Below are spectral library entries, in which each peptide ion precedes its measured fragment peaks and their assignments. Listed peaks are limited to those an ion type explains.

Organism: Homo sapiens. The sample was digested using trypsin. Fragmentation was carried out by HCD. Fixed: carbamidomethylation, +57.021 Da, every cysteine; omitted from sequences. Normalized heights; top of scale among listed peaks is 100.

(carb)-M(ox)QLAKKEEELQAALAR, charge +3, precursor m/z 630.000
158.093 11 = y1-17
163.054 8 = a1
175.119 54 = y1
191.048 43 = b1
200.139 15 = int(AK)
229.130 8 = y2-17
242.149 10 = int(QL)
246.156 11 = y2
255.110 8 = b2-64
259.094 6 = int(EE)
302.081 26 = b2-17
313.188 4 = int(QLA)
319.107 22 = b2
359.239 26 = y3
368.194 4 = b3-64
415.166 14 = b3-17
430.278 44 = y4
486.206 4 = b4-17
501.314 100 = y5
612.348 23 = y6-17
693.399 9 = y12(2+)
728.908 13 = y13(2+)
742.460 28 = y7
785.455 8 = y14(2+)
840.483 7 = y15-18(2+)
840.980 9 = y15-17(2+)
871.509 15 = y8
1000.544 16 = y9
1111.584 6 = y10-18
1129.590 18 = y10
1257.689 8 = y11
How sure: 0.90

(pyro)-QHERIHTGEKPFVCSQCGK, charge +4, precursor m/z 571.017
204.134 5 = y2
217.136 5 = int(PF-28)
221.103 6 = a2
245.128 7 = int(PF)
249.098 10 = b2
364.165 7 = y3
392.697 21 = b6(2+)
492.222 9 = y4
534.240 22 = b4
541.747 7 = y9(2+)
566.519 66 = p-18(4+)
566.769 73 = p-17(4+)
579.256 36 = y5
591.294 9 = b10-18(2+)
647.329 26 = b5
739.286 100 = y6
749.347 28 = y13(2+)
784.386 9 = b6
838.360 35 = y7
1082.481 35 = y9
1199.592 8 = b10
How sure: 0.90